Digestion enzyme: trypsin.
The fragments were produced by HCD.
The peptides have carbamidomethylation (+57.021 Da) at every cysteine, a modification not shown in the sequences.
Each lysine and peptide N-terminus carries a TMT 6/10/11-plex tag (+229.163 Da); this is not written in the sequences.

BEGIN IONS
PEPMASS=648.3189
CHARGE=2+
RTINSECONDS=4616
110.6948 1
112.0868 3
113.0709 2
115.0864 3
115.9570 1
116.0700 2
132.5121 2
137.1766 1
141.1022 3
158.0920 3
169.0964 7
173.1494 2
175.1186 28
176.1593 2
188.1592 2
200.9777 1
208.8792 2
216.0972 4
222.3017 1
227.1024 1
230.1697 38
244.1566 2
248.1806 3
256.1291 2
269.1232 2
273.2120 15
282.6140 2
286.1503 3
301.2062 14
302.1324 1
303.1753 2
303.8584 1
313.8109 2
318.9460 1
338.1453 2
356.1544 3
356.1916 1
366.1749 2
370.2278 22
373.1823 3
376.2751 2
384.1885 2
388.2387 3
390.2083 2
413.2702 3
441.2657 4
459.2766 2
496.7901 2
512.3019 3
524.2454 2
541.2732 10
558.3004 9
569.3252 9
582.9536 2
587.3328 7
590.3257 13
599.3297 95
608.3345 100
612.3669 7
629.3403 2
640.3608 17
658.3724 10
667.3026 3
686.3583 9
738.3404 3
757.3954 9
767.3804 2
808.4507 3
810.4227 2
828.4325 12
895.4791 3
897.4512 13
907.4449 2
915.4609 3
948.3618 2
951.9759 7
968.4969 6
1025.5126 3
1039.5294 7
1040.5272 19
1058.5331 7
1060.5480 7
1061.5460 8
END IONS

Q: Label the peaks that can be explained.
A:
* 599.33 = precursor-H3PO4^2+
* 230.17 = whole tag
* 175.12 = y1
* 370.23 = b2-H3PO4
* 640.36 = b6-H3PO4
* 273.21 = a1
* 301.21 = b1
* 897.45 = y10-H3PO4
* 828.43 = y9
* 541.27 = y5-NH3
* 569.33 = b5-H3PO4
* 558.30 = y5
* 686.36 = y7
* 757.40 = y8
* 169.10 = internal AP
* 441.27 = b3-H3PO4
* 216.10 = internal SQ
* 158.09 = y1-NH3
* 512.30 = b4-H3PO4
* 895.48 = b9-H3PO4
* 808.45 = b8-H3PO4
* 373.18 = y3-NH3
* 112.09 = immonium R-NH3
* 667.30 = b5
* 738.34 = b6
* 286.15 = y2-NH3
* 141.10 = internal AP-CO
* 303.18 = y2
* 810.42 = y9-H2O
* 390.21 = y3
* 629.34 = y6
* 256.13 = internal PAS
* 384.19 = internal PASQ

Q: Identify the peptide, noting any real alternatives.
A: AS(ph)AAGAPASQR, probability 99%

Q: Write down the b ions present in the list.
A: b1, b5 and b6.

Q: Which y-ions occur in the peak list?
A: y1, y2, y3, y5, y6, y7, y8 and y9.

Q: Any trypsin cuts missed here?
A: No.

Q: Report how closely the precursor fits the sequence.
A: Calc. m/z 648.3190, error -0.1 ppm.